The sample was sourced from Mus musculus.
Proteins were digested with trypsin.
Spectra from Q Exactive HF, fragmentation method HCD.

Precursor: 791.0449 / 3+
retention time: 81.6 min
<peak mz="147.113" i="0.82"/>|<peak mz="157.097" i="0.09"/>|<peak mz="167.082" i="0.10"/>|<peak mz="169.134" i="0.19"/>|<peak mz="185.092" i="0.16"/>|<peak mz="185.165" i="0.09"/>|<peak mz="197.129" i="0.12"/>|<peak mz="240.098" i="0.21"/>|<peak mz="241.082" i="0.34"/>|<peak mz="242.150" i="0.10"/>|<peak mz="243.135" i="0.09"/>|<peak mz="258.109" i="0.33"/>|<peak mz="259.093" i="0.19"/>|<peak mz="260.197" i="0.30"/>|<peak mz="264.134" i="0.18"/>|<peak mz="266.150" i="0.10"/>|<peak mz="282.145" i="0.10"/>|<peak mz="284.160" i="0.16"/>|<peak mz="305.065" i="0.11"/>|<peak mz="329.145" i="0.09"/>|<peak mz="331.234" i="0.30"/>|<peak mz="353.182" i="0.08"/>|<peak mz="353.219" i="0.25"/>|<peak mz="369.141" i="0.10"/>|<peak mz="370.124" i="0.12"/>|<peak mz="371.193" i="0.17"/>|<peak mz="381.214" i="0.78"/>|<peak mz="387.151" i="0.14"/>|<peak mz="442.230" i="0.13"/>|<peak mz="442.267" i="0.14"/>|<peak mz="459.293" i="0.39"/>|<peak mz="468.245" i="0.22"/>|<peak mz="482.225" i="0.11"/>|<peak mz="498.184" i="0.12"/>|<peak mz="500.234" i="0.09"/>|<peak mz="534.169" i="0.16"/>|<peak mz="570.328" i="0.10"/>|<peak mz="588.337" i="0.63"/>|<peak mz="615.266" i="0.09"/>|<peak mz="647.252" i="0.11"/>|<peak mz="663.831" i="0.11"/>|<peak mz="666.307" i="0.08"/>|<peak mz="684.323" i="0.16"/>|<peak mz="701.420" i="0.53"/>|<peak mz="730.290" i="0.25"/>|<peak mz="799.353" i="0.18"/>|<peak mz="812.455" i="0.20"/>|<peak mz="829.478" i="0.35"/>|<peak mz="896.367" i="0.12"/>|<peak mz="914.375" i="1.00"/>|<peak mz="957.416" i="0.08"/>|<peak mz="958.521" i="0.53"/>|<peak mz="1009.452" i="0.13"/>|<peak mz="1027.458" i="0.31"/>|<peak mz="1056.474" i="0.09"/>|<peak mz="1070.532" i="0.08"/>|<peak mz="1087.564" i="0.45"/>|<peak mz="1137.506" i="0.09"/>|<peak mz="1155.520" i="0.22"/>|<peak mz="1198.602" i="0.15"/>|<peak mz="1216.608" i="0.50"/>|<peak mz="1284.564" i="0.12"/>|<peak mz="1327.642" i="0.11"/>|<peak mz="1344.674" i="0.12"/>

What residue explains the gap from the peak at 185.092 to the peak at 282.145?
The gap is 97.053, which matches proline (P), residue mass 97.053.

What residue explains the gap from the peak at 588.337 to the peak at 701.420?
Peak-to-peak difference 113.083; matches leucine or isoleucine (L/I), residue mass 113.084.

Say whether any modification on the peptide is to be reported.
No reportable modification.

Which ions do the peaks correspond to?
y1 +K (147.113); y2 +I (260.197); y3 +A (331.234); y4 +Q (459.293); y5 +E (588.337); y6 +L (701.420); y7 +Q (829.478); y8 +E (958.521); y9 +E (1087.564); y10 +E (1216.608); y11 +Q (1344.674); b2 +PS (185.092); b3 +P (282.145); b4 +V (381.214); b5 +S (468.245); b7 +SE (684.323); b8 +D (799.353); b9 +D (914.375); b10 +L (1027.458); b11 +Q (1155.520); b12 +E (1284.564); y4-NH3 (442.267); y5-H2O (570.328); y7-NH3 (812.455); y9-NH3 (1070.532); y10-H2O (1198.602); y11-NH3 (1327.642); y11-H2O++ (663.831); b2-H2O (167.082); b3-H2O (264.134); b7-H2O (666.307); b9-H2O (896.367); b10-H2O (1009.452); b11-H2O (1137.506); a2 (157.097); a4 (353.219); internal-PV-CO (169.134); internal-PV (197.129); internal-QE-H2O (240.098); internal-EE-H2O (241.082); internal-LQ (242.150); internal-LE (243.135); internal-QE (258.109); internal-EE (259.093); internal-SPV-H2O (266.150); internal-SPV (284.160); internal-EQA (329.145); internal-LQE-H2O (353.182); internal-QEE-H2O (369.141); internal-LQE (371.193); internal-QEE (387.151); internal-LEQA (442.230); internal-LQEE (500.234); internal-PVSSED (615.266)

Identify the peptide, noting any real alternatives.
PSPVSSEDDLQEEEQLEQAIK, probability 99%